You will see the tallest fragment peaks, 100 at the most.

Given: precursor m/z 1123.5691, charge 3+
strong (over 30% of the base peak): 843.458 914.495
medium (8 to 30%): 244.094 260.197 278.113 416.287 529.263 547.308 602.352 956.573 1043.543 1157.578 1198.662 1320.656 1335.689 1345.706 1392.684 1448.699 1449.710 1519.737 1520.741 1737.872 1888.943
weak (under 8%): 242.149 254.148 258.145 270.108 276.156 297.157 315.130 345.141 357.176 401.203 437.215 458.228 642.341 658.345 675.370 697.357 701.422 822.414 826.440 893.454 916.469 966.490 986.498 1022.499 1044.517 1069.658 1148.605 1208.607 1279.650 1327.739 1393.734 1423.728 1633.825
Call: LATDQIMAAIHGLSGQELAGAYNEAPAQGTIEK (confidence 0.90)
Modified residues: none; Elemental formula: C145H234N40O50S; Monoisotopic mass: 3367.6718 Da; Share of listed intensity explained: 64%; Bonds covered: 13 of 32; Observed mass: 3367.685 Da
Peak identities:
internal-QI 242.15
internal-DQ 244.09
y2-H2O 258.15
y2 276.16
internal-YN 278.11
internal-PAQ 297.16
internal-GQE 315.13
internal-TDQ 345.14
internal-DQI 357.18
b4 401.20
internal-TDQI 458.23
b5 529.26
y5 547.31
b6 642.34
y6-NH3 658.35
y6 675.37
y8-NH3 826.44
y8 843.46
y9 914.50
b18-H2O²⁺ 916.47
y10 1043.54
y11 1157.58
y12 1320.66
y14 1448.70
y14 iso1 1449.71
y15 1519.74
y15 iso1 1520.74

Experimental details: In terms of species, the sample is from Microbacterium sp. The sample: strain: HG3. The proteins were cleaved with trypsin. The measurements were made on Q Exactive HF.